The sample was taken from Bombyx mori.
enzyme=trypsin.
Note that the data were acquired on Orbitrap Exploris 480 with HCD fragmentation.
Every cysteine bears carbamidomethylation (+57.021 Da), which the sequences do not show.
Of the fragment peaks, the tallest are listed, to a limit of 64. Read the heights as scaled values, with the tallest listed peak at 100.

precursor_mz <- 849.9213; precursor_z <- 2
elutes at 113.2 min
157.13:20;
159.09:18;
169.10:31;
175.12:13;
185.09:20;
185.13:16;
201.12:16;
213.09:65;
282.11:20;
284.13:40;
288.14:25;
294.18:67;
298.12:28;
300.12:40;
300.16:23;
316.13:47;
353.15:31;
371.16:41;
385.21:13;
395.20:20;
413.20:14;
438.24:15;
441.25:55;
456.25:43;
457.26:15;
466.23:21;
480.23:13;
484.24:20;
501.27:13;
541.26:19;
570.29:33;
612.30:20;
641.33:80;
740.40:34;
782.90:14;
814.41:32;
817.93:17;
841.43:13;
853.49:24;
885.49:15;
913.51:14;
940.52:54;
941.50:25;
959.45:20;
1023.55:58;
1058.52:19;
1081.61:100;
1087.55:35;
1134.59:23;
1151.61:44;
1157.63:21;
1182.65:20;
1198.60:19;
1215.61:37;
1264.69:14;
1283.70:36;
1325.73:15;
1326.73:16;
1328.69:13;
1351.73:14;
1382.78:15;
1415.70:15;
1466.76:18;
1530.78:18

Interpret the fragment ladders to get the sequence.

The neutral mass calculated from the precursor m/z 849.9213 and charge 2+ is 1697.828 Da.

y-ion series, C-terminus onward, starting at 19.018 (water plus a proton):
y2 294.18: +275.16 = a gap, perhaps F + K
y3 441.25: +147.07 = F
y4 570.29: +129.04 = E
y5 641.33: +71.04 = A
y6 740.40: +99.07 = V
y7 853.49: +113.09 = L/I
y8 940.52: +87.03 = S
y9 1087.55: +147.03 = M(+15.99)
y10 1215.61: +128.06 = Q
y11 1328.69: +113.08 = L/I
Remainder from the last y ion to MH+: 370.15 = a stretch that the mass alone does not identify

Series: b; read from: N-terminus; start: a proton (1.007):
b2 169.10: +168.09 = a gap, perhaps A + P
b3 284.13: +115.03 = D
b4 371.16: +87.03 = S
b5 484.24: +113.08 = L/I
b6 612.30: +128.06 = Q
b ion 959.45: +347.15 = a stretch that the mass alone does not identify
b ion 1058.52: +99.07 = V

Together the steps give [gap 168.09]DSLQM(+15.99)SLVAEF[gap 275.16], with each open stretch written as its mass. Mass does not tell L from I, so L stands for either.

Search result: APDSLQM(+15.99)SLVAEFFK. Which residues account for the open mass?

AP accounts for the 168.09 gap (calc. 168.090).
FK accounts for the 275.16 gap (calc. 275.163).
Its calculated mass is 1697.833 Da, and the precursor gives 1697.828.

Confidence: very high
Assigned peaks:
mz,ion
294.18,y(2)
441.25,y(3)
570.29,y(4)
641.33,y(5)
740.40,y(6)
853.49,y(7)
940.52,y(8)
1087.55,y(9)
1215.61,y(10)
1328.69,y(11)
814.41,y(14)²⁺
169.10,b(2)
284.13,b(3)
371.16,b(4)
484.24,b(5)
612.30,b(6)
959.45,b(9)
1058.52,b(10)
1023.55,y(9)-CH4SO
1151.61,y(10)-CH4SO
1264.69,y(11)-CH4SO
1351.73,y(12)-CH4SO
1466.76,y(13)-CH4SO
353.15,b(4)-H2O
466.23,b(5)-H2O
456.25,a(5)
817.93,p-CH4SO²⁺
185.09,internal PD-CO
201.12,internal SL
213.09,internal PD
282.11,internal PDS-H2O
300.12,internal PDS
300.16,internal VAE
413.20,internal PDSL
541.26,internal PDSLQ
Probably mixed in: EWVTTPVTIYSVFR (2+, m/z 849.44): y(1) 175.12, b(2) 316.13, y(7) 885.49, y(9) 1081.61, y(11) 1283.70, y(12) 1382.78